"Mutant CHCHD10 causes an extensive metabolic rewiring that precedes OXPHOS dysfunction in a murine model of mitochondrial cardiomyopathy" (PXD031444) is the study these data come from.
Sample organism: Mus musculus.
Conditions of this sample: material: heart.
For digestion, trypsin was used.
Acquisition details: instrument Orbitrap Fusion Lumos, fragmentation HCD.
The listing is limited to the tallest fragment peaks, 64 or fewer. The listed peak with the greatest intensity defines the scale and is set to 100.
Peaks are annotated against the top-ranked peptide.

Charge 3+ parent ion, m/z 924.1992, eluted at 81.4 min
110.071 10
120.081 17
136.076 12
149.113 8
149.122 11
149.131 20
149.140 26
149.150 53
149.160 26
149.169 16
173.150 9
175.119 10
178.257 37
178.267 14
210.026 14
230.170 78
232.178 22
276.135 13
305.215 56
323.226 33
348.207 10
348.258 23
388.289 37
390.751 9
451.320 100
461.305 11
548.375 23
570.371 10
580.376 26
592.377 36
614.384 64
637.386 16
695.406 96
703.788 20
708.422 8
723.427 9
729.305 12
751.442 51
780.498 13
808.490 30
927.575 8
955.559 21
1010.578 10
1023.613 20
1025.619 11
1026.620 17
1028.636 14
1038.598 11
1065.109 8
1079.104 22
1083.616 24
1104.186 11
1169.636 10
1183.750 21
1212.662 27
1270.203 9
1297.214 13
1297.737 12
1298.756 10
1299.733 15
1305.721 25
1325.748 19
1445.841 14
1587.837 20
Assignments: y1 +K(tmtpro) 451.320, y2 +Y 614.384, y3 +H 751.442, y4 +K(tmtpro) 1183.750, y4++ 592.377, y6 +FD 1445.841, y6++ 723.427, y11++ 1038.598, b2 +FK(tmtpro) 580.376, b3 +D 695.406, b3++ 348.207, b4 +I 808.490, b5 +F 955.559, b6 +Q 1083.616, b7 +E 1212.662, b8 +I 1325.748, b10 +FD 1587.837, b11++ +K(tmtpro) 1010.578, b12++ +H 1079.104, a4 780.498, FQ internal 276.135, K(tmtpro)H internal 570.371, imm H 110.071, imm F 120.081, imm Y 136.076, cleaved tag 305.215
Top candidate: FK(tmtpro)DIFQEIFDK(tmtpro)HYK(tmtpro)
Probability: 0.99
Mods: a TMTpro tag on K2, a TMTpro tag on K11 and a TMTpro tag on K14
Molecular formula: C114[13C]21H203N23[15N]6O32
Precursor error: +3.0 ppm
Explained intensity: 51%
Backbone bonds with an ion: 11 of 13
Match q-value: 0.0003
Precursor neutral mass: 2769.576 Da
Order not fixed by the main ion series: F1-K2, F9-D10